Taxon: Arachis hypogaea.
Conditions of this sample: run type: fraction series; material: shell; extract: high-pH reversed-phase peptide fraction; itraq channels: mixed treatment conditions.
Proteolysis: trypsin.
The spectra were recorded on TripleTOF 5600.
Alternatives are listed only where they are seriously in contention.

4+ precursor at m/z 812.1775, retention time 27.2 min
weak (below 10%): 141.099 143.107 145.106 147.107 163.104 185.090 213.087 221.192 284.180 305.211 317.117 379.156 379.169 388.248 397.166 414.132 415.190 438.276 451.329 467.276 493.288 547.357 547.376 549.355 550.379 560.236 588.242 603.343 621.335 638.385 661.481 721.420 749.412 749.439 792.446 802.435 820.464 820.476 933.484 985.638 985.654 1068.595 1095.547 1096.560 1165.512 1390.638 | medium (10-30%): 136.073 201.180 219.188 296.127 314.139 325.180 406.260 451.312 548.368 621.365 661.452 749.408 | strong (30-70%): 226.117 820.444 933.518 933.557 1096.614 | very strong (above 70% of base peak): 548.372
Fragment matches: y2 (548.372) | b5 (820.444) | b7 (1096.614) | b6 (933.518) | int PQ (226.117) | y1 (451.312) | b4 (749.408) | b1 (406.260) | y3 (661.452) | int PD-CO (185.090) | whole tag (305.211) | int PD (213.087) | b5-H2O (802.435) | a5 (792.446) | y12-H2O++ (749.412) | b2 (493.288) | b3-H2O (603.343) | int SQQA (415.190) | y6 (985.638) | a7 (1068.595)
Best candidate: (+304.21)-TSQQALYPDTTYGVDSGGDPQVIPK(+304.21)
Match probability: 90%
PTMs: an iTRAQ 8-plex tag on the N-terminus and an iTRAQ 8-plex tag on K25
Chemical formula: C129[13C]14H225N35[15N]2O48
From protein: Presequence protease 1/mitochondrial (Ahy_B09g096399, A0A444XKJ4)
Location: 282-306
Species: Arachis hypogaea
Measured neutral mass: 3244.681 Da
Order taken from the database: P8-D19, P20-V22